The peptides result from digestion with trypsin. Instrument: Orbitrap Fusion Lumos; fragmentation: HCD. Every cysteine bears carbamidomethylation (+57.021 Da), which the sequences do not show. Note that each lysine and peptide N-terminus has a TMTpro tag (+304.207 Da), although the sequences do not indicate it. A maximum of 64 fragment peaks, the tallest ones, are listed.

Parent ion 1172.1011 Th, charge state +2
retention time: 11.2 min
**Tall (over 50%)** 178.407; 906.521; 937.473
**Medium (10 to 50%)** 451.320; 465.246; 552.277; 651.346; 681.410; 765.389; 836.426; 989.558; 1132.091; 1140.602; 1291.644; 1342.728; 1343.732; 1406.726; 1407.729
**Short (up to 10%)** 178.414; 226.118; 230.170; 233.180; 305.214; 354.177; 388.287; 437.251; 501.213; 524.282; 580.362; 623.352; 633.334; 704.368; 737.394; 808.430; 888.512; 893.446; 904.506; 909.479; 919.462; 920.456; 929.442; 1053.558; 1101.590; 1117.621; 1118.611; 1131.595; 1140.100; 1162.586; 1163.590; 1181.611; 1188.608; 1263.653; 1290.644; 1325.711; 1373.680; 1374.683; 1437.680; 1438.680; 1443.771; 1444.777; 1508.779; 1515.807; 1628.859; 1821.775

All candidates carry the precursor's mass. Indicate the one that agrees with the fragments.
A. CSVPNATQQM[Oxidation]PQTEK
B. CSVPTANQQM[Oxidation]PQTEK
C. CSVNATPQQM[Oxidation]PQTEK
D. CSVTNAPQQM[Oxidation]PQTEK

Answer: C, CSVNATPQQM[Oxidation]PQTEK. b and y ions that find a matching peak: 12 for A, 12 for B, 16 for C and 14 for D.

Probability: 0.99
Assignments: y1+ 451.320 | y2+ 580.362 | y3+ 681.410 | y5+ 906.521 | y6+ 1053.558 | y7+ 1181.611 | y9+ 1406.726 | b1+ 465.246 | b2+ 552.277 | b3+ 651.346 | b4+ 765.389 | b5+ 836.426 | b6+ 937.473 | b8+ 1162.586 | b9+ 1290.644 | b10+ 1437.680 | y5-H2O+ 888.512 | y6-CH4SO+ 989.558 | y7-CH4SO+ 1117.621 | y9-CH4SO+ 1342.728 | y10-CH4SO+ 1443.771 | y12-CH4SO+ 1628.859 | b3-H2O+ 633.334 | b6-H2O+ 919.462 | b10-CH4SO+ 1373.680 | a1+ 437.251 | a2+ 524.282 | a3+ 623.352 | a4+ 737.394 | a5+ 808.430 | a6+ 909.479 | parent-CH4SO++ 1140.100 | parent-NH3++ 1163.590 | int(PQ) 226.118 | int(PQQ) 354.177 | int(PQQM[Oxidation]) 501.213 | intact tag 305.214 | b9+ iso1 1291.644 | y9-CH4SO+ iso1 1343.732 | b10-CH4SO+ iso1 1374.683 | y9+ iso1 1407.729 | b10+ iso1 1438.680 | y10-CH4SO+ iso1 1444.777